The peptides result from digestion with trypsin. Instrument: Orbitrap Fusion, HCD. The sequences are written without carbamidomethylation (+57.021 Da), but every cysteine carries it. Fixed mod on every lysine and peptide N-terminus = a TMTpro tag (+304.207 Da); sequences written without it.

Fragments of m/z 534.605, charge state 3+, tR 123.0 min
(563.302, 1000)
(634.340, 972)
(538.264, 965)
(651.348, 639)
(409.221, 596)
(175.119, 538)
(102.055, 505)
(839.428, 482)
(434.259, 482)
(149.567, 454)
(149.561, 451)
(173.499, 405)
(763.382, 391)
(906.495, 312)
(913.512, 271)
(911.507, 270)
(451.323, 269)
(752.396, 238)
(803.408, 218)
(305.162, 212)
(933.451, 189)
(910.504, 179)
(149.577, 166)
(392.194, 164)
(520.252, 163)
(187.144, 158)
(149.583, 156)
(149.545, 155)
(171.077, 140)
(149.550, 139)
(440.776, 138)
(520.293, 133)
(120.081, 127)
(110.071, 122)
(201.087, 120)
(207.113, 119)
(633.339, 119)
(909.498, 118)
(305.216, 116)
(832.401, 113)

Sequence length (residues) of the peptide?
Its length is 11 residues.

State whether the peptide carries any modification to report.
Affirmative: deamidation on Q8.

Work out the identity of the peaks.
{"175.119": "y1 +R", "409.221": "y3 +SF", "538.264": "y4 +Q[Deamidated]", "651.348": "y5 +L", "752.396": "y6 +T", "839.428": "y7 +S", "434.259": "b1 +E", "563.302": "b2 +E", "634.340": "b3 +A", "763.382": "b4 +E", "305.162": "y2-NH3", "392.194": "y3-NH3", "520.252": "y4-H2O", "633.339": "y5-H2O", "832.401": "b5-H2O", "933.451": "b6-H2O", "201.087": "internal-EA", "102.055": "imm E", "120.081": "imm F", "305.216": "tag ion"}

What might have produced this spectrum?
1) EEAESTLQ[Deamidated]SFR, 99%

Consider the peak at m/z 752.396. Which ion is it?
The ion y6 gives the peak at m/z 752.396; it corresponds to the last 6 residues (TLQSFR), charge 1+.

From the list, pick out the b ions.
b1, b2, b3 and b4.

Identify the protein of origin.
Vimentin (Vim, P20152), residues 197 to 207.

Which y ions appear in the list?
y1, y3, y4, y5, y6 and y7.